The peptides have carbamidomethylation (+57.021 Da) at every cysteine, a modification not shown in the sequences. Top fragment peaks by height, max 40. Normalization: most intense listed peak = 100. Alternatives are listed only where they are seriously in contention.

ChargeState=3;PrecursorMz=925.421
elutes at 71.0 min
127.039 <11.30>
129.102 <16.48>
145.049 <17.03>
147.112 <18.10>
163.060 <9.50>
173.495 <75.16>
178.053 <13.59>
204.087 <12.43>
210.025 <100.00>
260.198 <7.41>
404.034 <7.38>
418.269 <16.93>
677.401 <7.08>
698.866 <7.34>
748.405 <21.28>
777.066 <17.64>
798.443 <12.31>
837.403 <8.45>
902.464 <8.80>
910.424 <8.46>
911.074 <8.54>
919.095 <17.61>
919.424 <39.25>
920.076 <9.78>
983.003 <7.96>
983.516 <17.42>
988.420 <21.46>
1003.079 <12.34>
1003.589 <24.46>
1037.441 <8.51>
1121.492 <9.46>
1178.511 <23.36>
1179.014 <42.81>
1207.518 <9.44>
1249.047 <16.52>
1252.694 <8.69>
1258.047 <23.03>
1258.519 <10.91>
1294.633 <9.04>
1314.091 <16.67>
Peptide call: no confident match

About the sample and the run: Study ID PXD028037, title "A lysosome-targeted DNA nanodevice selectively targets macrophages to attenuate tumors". This sample is of Mus musculus origin. The protease here was trypsin. The fragmentation method was HCD, and the measurements were made on Orbitrap Fusion Lumos.